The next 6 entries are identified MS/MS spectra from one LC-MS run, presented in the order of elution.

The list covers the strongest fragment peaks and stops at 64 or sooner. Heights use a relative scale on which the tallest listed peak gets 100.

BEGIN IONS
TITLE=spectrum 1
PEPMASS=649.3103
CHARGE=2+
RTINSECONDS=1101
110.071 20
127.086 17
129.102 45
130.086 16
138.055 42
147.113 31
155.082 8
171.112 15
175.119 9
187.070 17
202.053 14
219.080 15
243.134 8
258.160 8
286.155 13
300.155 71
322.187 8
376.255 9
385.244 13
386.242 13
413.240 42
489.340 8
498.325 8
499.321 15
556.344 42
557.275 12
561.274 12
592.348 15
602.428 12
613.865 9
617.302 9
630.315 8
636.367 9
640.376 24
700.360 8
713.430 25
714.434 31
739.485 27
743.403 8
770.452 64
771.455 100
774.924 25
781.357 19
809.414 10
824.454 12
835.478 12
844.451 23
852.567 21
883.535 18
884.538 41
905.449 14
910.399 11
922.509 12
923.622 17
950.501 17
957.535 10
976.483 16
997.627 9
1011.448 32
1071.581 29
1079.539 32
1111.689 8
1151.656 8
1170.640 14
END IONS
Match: AM(+15.99)EDAQYNLVK
Probability correct: 0.90
Modified residues: oxidation on M2; Formula: C55H88N14O20S; Mass error: +3.1 ppm; Intensity explained: 14%; Cleavages seen: 5 of 10; Protein match: Tetratricopeptide TPR_2 repeat protein (Amuc_0544, B2UP12); Location: 905-915
Ions assigned: y1-H2O (129.102), y1-NH3 (130.086), y1 (147.113), b2-CH4SO (155.082), b2 (219.080), y5 (636.367), y7 (835.478), y8 (950.501), y9 (1079.539)
Likely co-fragmented peptide: VWTEGYGTGNGR [z=2] - y1 (175.119), b2 (286.155), y6 (561.274), y8 (781.357), y9 (910.399), y10 (1011.448)

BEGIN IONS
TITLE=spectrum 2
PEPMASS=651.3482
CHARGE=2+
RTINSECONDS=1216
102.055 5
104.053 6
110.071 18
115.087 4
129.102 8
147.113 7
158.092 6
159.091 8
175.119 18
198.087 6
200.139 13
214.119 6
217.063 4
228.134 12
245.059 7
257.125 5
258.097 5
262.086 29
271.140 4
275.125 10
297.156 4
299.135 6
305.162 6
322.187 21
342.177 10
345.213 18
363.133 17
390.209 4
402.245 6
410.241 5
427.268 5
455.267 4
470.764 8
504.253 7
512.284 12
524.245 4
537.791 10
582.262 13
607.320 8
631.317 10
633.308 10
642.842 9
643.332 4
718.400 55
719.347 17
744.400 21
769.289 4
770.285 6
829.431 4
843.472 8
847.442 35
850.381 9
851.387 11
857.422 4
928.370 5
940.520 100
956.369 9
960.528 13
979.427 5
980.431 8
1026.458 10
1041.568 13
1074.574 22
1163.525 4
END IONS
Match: AGVNIEPFNGKR
Probability correct: 0.90
Modified residues: none; Formula: C57H92N18O17; Mass error: -5.3 ppm; Intensity explained: 30%; Cleavages seen: 5 of 11; Protein match: Cardiolipin synthase (Amuc_2033, B2UP72); Location: 199-210
Ions assigned: immonium E (102.055), y1-NH3 (158.092), y1 (175.119), a3 (200.139), b3 (228.134), int. GVN (271.140), b4 (342.177), y9²⁺ (537.791), y11-NH3²⁺ (607.320), prec-NH3²⁺ (642.842), y6 (718.400), y7-H2O (829.431), y7 (847.442), y8 (960.528), y9 (1074.574)
Likely co-fragmented peptide: M(+15.99)NTPVLNDNLR [z=2] - b2 (262.086), b3 (363.133), y3 (402.245), y5 (631.317), y6 (744.400), y7 (843.472), y8 (940.520), y9 (1041.568)

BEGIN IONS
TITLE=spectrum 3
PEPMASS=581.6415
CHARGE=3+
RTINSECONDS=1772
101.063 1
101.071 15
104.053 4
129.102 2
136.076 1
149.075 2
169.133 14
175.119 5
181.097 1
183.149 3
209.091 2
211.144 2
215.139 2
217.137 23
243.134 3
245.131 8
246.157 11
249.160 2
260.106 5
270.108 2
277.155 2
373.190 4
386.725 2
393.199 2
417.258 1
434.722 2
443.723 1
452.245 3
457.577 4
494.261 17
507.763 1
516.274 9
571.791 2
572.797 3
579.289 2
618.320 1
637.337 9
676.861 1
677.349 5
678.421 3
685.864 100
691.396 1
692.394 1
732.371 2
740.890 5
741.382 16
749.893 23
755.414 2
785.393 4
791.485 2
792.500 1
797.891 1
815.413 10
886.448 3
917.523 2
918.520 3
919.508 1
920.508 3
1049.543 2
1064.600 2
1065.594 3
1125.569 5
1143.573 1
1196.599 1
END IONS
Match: IMQPLEQMGARIEAR
Probability correct: 0.99
Modified residues: none; Formula: C73H127N23O22S2; Mass error: +3.4 ppm; Intensity explained: 74%; Cleavages seen: 9 of 14; Protein match: 3-phosphoshikimate 1-carboxyvinyltransferase (aroA, B2UN97); Location: 132-146
Ions assigned: immonium Q (101.071), immonium M (104.053), y1 (175.119), int. PL-CO (183.149), int. PL (211.144), int. LE-CO (215.139), a2 (217.137), int. LE (243.134), b2 (245.131), y2 (246.157), int. MQ (260.106), b3 (373.190), y7²⁺ (386.725), y8²⁺ (452.245), y12³⁺ (457.577), y9-NH3²⁺ (507.763), y9²⁺ (516.274), y10-H2O²⁺ (571.791), y11²⁺ (637.337), y12-H2O²⁺ (676.861), y12-NH3²⁺ (677.349), y12²⁺ (685.864), y13-H2O²⁺ (740.890), y13-NH3²⁺ (741.382), y13²⁺ (749.893), y7-NH3 (755.414), y14²⁺ (815.413), y8-NH3 (886.448)

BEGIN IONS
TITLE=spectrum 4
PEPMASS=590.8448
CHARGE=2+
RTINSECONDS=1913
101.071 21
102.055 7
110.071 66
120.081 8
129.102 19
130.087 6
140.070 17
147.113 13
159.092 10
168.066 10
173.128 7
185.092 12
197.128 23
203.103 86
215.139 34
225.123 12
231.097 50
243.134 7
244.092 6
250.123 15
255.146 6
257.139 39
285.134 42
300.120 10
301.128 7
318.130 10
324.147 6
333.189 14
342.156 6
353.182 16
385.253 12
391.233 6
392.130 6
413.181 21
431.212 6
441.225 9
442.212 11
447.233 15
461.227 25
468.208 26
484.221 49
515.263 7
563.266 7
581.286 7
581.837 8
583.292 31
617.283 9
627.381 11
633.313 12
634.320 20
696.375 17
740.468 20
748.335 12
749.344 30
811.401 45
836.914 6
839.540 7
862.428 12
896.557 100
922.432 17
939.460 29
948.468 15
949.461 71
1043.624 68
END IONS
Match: HFGVLLEIPR
Probability correct: 0.99
Modified residues: none; Formula: C56H89N15O13; Mass error: -1.2 ppm; Intensity explained: 31%; Cleavages seen: 6 of 9; Protein match: Ribonuclease R (rnr, B2UQL2); Location: 659-668
Ions assigned: immonium E (102.055), immonium H (110.071), immonium F (120.081), y2-NH3 (255.146), a2 (257.139), b2 (285.134), b3-H2O (324.147), b3 (342.156), y3 (385.253), b4 (441.225), prec-H2O²⁺ (581.837), y5 (627.381), y6 (740.468), y7 (839.540), y8 (896.557), y9 (1043.624)
Likely co-fragmented peptide: ELQDLVAYCK [z=2] - y1 (147.113), b2 (243.134), y2 (250.123), y4 (484.221), y5 (583.292), y6 (696.375), y7 (811.401), y8 (939.460)

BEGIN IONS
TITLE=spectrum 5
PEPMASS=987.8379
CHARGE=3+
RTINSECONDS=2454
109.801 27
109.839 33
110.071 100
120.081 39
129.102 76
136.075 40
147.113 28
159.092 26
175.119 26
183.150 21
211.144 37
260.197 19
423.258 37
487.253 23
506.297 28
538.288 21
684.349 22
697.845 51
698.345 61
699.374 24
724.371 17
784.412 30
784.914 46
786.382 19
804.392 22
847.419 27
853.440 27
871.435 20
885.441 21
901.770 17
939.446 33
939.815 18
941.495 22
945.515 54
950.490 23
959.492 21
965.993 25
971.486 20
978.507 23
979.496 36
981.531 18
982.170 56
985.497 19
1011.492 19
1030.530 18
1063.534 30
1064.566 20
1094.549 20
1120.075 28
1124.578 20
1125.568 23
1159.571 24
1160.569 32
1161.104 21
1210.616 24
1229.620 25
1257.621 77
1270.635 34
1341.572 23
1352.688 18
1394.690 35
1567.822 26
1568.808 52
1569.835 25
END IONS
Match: ERAQTIIENCVHPDYKNILWDYLK
Probability correct: 0.90
Modified residues: none; Formula: C134H205N35O39S; Mass error: +2.2 ppm; Intensity explained: 42%; Cleavages seen: 10 of 23; Protein match: Succinate CoA transferase (Amuc_0206, B2UMA1); Location: 438-461
Ions assigned: immonium H (110.071), y1-H2O (129.102), immonium Y (136.075), y1 (147.113), immonium W (159.092), y2 (260.197), y3 (423.258), y4 (538.288), b12²⁺ (697.845), b12²⁺ M+1 (698.345), b6 (699.374), y5 (724.371), y12²⁺ (784.412), y12²⁺ M+1 (784.914), b8 (941.495), prec-NH3³⁺ (982.170), y8 (1064.566), b11 (1257.621), b12 (1394.690), y12 (1567.822)

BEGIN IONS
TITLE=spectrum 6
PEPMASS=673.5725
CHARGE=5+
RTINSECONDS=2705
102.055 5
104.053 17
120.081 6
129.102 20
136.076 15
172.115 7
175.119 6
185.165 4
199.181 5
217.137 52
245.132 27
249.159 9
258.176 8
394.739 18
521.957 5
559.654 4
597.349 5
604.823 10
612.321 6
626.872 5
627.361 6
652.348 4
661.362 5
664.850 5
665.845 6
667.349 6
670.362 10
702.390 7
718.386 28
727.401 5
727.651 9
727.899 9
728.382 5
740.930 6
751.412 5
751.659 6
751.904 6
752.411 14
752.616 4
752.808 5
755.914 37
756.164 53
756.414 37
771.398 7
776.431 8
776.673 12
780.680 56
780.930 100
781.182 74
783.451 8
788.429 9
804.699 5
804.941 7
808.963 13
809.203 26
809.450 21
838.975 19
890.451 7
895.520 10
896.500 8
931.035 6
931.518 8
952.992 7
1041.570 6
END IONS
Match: MLVNTTDRAPALGYAILKNLAYADGLRVSTR
Probability correct: 0.90
Modified residues: none; Formula: C148H247N43O44S; Mass error: +3.8 ppm; Intensity explained: 24%; Cleavages seen: 10 of 30; Protein match: Uncharacterized protein (Amuc_1656, B2UM31); Location: 150-180
Ions assigned: immonium M (104.053), immonium Y (136.076), y1 (175.119), a2 (217.137), b2 (245.132), y7²⁺ (394.739), y14³⁺ (521.957), y15³⁺ (559.654), y16³⁺ (597.349), y11²⁺ (604.823), y12²⁺ (661.362), y13²⁺ (718.386), y15²⁺ (838.975), y16²⁺ (895.520), y17²⁺ (931.035)

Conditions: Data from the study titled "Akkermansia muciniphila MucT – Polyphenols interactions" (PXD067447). The sample derives from Akkermansia muciniphila ATCC BAA-835. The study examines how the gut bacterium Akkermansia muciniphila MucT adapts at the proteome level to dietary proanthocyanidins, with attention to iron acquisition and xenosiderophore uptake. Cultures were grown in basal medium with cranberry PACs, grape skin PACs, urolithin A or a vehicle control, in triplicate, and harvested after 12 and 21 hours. Digestion enzyme: trypsin. The instrument in this experiment was Orbitrap Exploris 480; ions were fragmented by HCD.